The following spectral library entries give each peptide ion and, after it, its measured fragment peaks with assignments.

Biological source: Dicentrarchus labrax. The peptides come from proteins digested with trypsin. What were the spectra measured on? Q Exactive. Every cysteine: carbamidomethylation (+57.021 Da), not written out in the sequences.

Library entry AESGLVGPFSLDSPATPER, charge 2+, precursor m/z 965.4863
136.08	160
155.08	71 <int GP>
171.11	39 <int GL>
173.09	29 <a2>
175.12	108 <y1>
201.09	84 <b2>
217.13	32
251.10	52
258.11	34
258.15	170 <int SGL>
269.15	67
270.18	31 <int GLV>
293.11	45
300.16	37
302.15	33 <int GPF>
327.13	66 <b4-H2O>
329.18	69
333.19	88
339.20	29
341.18	54
342.17	30
345.14	73 <b4>
357.21	72 <int SGLV>
369.18	46
387.19	39 <int ESGL>
399.19	57 <int ATPE>
401.21	278 <y3>
412.22	45
413.20	48 <int LDSP>
422.17	69
428.25	43
430.23	190 <a5>
440.22	73 <b5-H2O>
444.21	38
458.22	162 <b5>
502.26	58 <y4>
512.27	70
515.25	31
529.30	46 <a6>
539.28	48 <b6-H2O>
557.29	64 <b6>
617.30	50
670.35	197 <y6>
674.37	101
714.36	38
757.38	452 <y7>
784.37	30
872.41	167 <y8>
985.49	73 <y9>
1012.47	32
1066.50	340
1072.53	183 <y10>
1076.47	47
1156.45	61
1194.60	31
1199.53	33
1219.59	65 <y11>
1251.61	43
1300.57	57
1316.65	419 <y12>
1355.66	31 <y13-H2O>
1356.65	47 <y13-NH3>
1373.67	1000 <y13>
1472.74	223 <y14>
Confidence: very strong

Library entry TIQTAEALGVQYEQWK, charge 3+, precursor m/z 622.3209
129.10	1000 <y1-H2O>
130.07	68
130.09	171 <y1-NH3>
136.08	716 <imm. Y>
143.12	97 <int LG-CO>
145.10	111 <int TA-CO>
147.11	322 <y1>
155.08	91 <int TA-H2O>
157.13	208 <int AL-CO>
159.09	171 <imm. W>
167.08	73
171.11	85 <int LG>
173.09	154 <int TA>
175.12	117
183.15	176
185.13	118 <int AL>
185.16	399
187.14	892 <a2>
197.13	71 <b2-H2O>
201.09	121 <int AE>
211.14	110
212.10	250 <int QT-H2O>
213.16	147
215.14	246 <b2>
221.13	292
226.12	134
228.13	97 <int VQ>
230.11	111 <int QT>
235.14	100
240.10	83 <int EQ-H2O>
242.19	72
247.11	91
254.15	97
258.11	90 <int EQ>
266.16	76
272.16	81
282.18	71
284.12	68
284.17	104
293.11	70 <int YE>
333.19	303 <y2>
343.14	101
343.20	106 <b3>
421.17	175 <int QYE>
432.21	76 <y6-H2O²⁺>
443.24	134 <y3-H2O>
444.22	159 <y3-NH3>
461.25	141 <y3>
497.27	71 <b5-H2O>
569.30	70
572.28	80 <y4-H2O>
590.29	240 <y4>
604.29	124
697.35	180 <b7-H2O>
715.36	110 <b7>
744.37	77
753.36	490 <y5>
857.46	124
863.41	108 <y6-H2O>
864.39	308 <y6-NH3>
867.46	79 <b9-H2O>
881.41	326 <y6>
980.49	106 <y7>
1037.50	320 <y8>
Confidence: very strong